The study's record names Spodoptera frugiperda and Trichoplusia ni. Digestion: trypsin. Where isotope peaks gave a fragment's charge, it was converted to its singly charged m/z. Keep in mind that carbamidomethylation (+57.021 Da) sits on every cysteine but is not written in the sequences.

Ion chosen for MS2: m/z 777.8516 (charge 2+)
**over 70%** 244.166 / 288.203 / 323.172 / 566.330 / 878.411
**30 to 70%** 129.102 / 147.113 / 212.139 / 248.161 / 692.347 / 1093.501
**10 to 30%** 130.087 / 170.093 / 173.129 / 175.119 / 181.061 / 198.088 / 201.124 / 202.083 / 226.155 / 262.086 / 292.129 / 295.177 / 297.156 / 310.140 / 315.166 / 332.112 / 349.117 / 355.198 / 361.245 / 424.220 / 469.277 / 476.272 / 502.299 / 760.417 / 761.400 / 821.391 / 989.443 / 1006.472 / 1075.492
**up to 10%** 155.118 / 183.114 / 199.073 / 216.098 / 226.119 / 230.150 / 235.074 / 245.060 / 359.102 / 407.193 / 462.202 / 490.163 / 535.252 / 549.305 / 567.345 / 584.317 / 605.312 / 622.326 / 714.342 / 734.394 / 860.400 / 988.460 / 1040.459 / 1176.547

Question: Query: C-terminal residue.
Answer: Lysine [K].

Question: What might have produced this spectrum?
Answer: LSNM[+15.9949]SQGESEDLTK
Confidence in the match: 0.99
Close rivals: none found

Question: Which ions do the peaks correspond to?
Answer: y1-H2O 129.102; y1-NH3 130.087; y1 147.113; a2 173.129; b2-H2O 183.114; b2 201.124; y2-H2O 230.150; y2 248.161; b3-H2O 297.156; b3 315.166; internal SED 332.112; internal SNM[+15.9949] 349.117; y3 361.245; b4 462.202; y4 476.272; y5 605.312; y6 692.347; y7 821.391; y8-H2O 860.400; y8 878.411; y9-H2O 988.460; y9-NH3 989.443; y9 1006.472; y10-H2O 1075.492; y10 1093.501

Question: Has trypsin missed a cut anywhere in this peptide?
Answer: Missed sites: 0.